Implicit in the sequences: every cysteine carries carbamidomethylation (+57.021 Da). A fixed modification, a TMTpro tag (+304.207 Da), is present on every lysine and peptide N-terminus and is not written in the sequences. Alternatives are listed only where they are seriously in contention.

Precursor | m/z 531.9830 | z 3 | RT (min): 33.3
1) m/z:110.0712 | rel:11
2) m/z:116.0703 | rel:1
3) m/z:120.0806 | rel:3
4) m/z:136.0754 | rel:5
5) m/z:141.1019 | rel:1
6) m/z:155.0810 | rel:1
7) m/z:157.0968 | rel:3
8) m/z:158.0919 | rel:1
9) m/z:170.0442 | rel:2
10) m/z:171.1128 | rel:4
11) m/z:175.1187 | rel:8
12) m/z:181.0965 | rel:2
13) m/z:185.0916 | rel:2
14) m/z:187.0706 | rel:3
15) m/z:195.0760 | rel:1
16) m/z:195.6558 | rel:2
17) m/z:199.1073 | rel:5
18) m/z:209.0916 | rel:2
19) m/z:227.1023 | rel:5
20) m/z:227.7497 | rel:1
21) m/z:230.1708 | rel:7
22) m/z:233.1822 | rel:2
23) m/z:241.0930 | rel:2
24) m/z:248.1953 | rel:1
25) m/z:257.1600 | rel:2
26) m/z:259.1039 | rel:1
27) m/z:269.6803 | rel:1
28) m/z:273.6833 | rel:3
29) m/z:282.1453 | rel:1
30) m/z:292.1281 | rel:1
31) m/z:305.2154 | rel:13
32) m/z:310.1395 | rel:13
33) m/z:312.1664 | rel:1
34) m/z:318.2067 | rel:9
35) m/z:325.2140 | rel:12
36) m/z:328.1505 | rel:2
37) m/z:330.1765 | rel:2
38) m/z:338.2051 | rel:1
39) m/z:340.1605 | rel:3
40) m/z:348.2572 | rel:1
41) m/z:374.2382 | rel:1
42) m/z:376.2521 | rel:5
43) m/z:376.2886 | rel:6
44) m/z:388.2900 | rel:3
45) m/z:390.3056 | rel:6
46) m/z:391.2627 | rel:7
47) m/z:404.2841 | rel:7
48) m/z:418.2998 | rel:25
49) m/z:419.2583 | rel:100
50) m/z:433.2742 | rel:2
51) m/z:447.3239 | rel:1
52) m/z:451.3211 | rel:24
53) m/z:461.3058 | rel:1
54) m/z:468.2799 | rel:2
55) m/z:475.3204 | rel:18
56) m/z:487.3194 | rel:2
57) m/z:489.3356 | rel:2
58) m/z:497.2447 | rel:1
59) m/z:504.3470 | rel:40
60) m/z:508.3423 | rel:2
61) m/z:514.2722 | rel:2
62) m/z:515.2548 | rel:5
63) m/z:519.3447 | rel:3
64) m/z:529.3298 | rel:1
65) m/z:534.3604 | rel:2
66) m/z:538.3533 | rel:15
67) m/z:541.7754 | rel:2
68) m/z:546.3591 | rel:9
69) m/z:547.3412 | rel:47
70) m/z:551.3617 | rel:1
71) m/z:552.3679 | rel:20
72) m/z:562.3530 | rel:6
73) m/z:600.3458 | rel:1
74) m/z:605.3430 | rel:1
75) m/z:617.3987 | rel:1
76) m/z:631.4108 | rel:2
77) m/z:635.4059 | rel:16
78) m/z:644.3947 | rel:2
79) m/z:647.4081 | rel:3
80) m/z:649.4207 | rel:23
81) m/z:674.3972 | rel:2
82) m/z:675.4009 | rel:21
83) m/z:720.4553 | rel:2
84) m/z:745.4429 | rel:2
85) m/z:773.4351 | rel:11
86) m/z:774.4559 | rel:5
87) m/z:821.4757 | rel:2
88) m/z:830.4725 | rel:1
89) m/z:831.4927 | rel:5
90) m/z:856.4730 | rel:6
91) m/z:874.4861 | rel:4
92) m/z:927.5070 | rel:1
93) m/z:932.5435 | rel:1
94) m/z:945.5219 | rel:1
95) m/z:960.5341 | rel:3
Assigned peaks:
* 547.3412 = b2
* 418.2998 = b1
* 451.3211 = y1
* 649.4207 = y3
* 552.3679 = y2
* 305.2154 = tag ion
* 310.1395 = internal PET-H2O
* 325.2140 = y3++
* 773.4351 = b4
* 856.4730 = b5-H2O
* 390.3056 = a1
* 874.4861 = b5
* 519.3447 = a2
* 745.4429 = a4
* 631.4108 = y3-H2O
* 328.1505 = internal PET
* 534.3604 = y2-H2O
* 644.3947 = b3
* 720.4553 = y4
* 927.5070 = b6-H2O
* 945.5219 = b6
* 529.3298 = b2-H2O
* 932.5435 = y6-H2O
Match: LEPETAPTK
Estimated probability: 99%
Calculated monoisotopic mass: 1592.9271 Da
Cleavages seen: 8 of 8
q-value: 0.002
Order not shown by the fragments: none

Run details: In terms of species, the sample is from Homo sapiens. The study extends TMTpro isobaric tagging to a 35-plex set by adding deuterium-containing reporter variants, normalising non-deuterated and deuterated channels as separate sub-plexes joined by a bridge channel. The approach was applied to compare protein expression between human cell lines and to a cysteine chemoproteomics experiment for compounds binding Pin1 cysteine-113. Sample conditions: material: cells. The enzyme used for digestion was trypsin. Fragmentation mode: HCD.